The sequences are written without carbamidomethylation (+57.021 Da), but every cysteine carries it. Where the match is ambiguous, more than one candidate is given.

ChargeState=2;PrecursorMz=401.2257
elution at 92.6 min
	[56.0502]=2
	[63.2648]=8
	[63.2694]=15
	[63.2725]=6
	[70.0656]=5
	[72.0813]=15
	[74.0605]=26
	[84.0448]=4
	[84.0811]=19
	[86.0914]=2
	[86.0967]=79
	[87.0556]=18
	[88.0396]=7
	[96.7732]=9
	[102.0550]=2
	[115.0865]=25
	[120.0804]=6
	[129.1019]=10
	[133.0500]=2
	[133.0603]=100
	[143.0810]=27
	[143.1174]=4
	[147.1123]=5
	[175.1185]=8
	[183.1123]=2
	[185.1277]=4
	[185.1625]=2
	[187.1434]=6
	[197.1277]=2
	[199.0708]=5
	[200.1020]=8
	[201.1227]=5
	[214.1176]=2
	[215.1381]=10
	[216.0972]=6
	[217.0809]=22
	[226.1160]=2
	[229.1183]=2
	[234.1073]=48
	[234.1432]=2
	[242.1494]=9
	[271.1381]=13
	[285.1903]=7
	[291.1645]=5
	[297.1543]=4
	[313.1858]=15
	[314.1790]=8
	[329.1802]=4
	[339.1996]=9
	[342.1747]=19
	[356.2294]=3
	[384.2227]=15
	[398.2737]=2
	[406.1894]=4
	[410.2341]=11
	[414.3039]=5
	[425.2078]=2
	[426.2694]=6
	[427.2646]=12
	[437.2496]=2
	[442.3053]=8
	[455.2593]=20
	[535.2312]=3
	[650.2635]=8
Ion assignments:
133.0603 → y1+ +N
234.1073 → y2+ +T
143.0810 → b2+ +AA
214.1176 → b3+ +A
271.1381 → b4+ +G
342.1747 → b5+ +A
455.2593 → b6+ +L
216.0972 → y2-H2O+
217.0809 → y2-NH3+
329.1802 → y3-H2O+
437.2496 → b6-H2O+
115.0865 → a2+
314.1790 → a5+
427.2646 → a6+
185.1277 → int AL
187.1434 → int IT-CO
197.1277 → int IT-H2O
200.1020 → int AAG
215.1381 → int IT
242.1494 → int GAL
313.1858 → int AGAL
74.0605 → imm T
86.0967 → imm L/I
87.0556 → imm N
Peptide: AAAGALITN (99%)
Mods: none; Mass error: -3.0 ppm; Matched intensity: 67%; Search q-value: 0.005; Neutral mass: 800.437 Da; Order not fixed by the main ion series: none

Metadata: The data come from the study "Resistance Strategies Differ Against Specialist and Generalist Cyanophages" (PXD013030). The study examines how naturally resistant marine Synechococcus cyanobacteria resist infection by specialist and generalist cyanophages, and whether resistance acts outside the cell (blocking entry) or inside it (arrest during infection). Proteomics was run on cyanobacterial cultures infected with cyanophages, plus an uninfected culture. Sample details: organism: Synechococcus; treatment: cyanophage infection. The protease used was trypsin. The instrument was Q Exactive, and the fragmentation method was HCD.